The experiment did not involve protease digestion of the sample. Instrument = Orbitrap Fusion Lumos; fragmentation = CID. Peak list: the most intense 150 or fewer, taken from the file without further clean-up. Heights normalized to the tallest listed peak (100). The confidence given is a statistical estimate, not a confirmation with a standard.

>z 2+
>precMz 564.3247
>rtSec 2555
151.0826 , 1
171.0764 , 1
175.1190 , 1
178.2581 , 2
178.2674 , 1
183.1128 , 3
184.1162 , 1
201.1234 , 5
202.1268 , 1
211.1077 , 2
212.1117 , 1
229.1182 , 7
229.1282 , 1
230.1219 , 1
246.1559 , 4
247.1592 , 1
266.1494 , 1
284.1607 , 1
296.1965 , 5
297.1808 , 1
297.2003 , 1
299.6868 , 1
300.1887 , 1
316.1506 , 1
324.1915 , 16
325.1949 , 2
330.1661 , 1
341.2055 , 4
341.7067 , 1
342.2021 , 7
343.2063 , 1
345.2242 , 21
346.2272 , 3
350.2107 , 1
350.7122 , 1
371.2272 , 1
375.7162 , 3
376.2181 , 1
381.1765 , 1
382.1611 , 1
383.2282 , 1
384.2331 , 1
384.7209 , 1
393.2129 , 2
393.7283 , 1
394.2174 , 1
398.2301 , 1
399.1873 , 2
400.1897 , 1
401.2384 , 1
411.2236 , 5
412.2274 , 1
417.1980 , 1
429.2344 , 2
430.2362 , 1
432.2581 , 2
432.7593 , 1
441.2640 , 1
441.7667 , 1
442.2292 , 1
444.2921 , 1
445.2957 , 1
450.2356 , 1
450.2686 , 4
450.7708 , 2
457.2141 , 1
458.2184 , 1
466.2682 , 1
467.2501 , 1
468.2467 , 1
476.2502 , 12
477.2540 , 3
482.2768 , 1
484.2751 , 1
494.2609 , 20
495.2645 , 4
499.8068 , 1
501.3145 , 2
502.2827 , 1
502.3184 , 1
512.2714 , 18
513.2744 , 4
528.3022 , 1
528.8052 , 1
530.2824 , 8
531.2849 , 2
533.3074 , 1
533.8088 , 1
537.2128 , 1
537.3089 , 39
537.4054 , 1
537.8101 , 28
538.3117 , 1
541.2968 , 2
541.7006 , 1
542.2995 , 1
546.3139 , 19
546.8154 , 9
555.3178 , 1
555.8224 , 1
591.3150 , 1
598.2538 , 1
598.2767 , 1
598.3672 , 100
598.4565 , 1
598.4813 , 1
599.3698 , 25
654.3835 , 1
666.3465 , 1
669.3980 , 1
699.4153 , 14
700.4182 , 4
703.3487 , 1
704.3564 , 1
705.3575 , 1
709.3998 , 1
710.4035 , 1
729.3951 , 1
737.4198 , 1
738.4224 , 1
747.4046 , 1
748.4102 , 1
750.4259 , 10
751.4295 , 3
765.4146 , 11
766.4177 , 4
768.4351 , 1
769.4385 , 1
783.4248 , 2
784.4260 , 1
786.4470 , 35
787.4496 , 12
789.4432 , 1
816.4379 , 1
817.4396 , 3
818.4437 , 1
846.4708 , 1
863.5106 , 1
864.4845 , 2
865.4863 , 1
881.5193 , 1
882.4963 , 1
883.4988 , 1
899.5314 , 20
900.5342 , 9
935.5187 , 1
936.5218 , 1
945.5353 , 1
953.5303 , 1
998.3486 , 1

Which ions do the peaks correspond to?
175.12 y1+; 201.12 a2+; 202.13 a2+ isotope; 211.11 b2-H2O+; 212.11 b2-H2O+ isotope; 229.12 b2+; 229.13 y2-NH3+; 230.12 b2+ isotope; 246.16 y2+; 247.16 y2+ isotope; 299.69 y6++; 300.19 y6++ isotope; 324.19 b3-H2O+; 325.19 b3-H2O+ isotope; 341.21 y7-H2O++; 341.71 y7-H2O++ isotope; 342.20 b3+; 343.21 b3+ isotope; 345.22 y3+; 346.23 y3+ isotope; 350.21 y7++; 350.71 y7++ isotope; 384.72 y8-H2O++; 393.73 y8++; 401.24 a4+; 411.22 b4-H2O+; 412.23 b4-H2O+ isotope; 429.23 b4+; 430.24 b4+ isotope; 441.26 y9-H2O++; 441.77 y9-H2O++ isotope; 444.29 y4+; 445.30 y4+ isotope; 450.27 y9++; 450.77 y9++ isotope; 499.81 y10++; 501.31 y5+; 502.32 y5+ isotope; 512.27 b5-H2O+; 513.27 b5-H2O+ isotope; 530.28 b5+; 531.28 b5+ isotope; 555.32 precursor-H2O++; 555.82 precursor-H2O++ isotope; 598.37 y6+; 599.37 y6+ isotope; 666.35 b7-H2O+; 699.42 y7+; 700.42 y7+ isotope; 765.41 b8-H2O+; 766.42 b8-H2O+ isotope; 768.44 y8-H2O+; 769.44 y8-H2O+ isotope; 783.42 b8+; 786.45 y8+; 787.45 y8+ isotope; 864.48 b9-H2O+; 865.49 b9-H2O+ isotope; 881.52 y9-H2O+; 882.50 b9+; 883.50 b9+ isotope; 899.53 y9+; 900.53 y9+ isotope; 935.52 b10-H2O+; 936.52 b10-H2O+ isotope; 953.53 b10+

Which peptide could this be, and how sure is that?
EVISTPGVVAR
Chance of being right: 0.99
Probably co-isolated: RNADVFLKY (2+), giving 457.21 b4+; 669.40 y5+; 703.35 b6+; 784.43 y6+; 816.44 b7+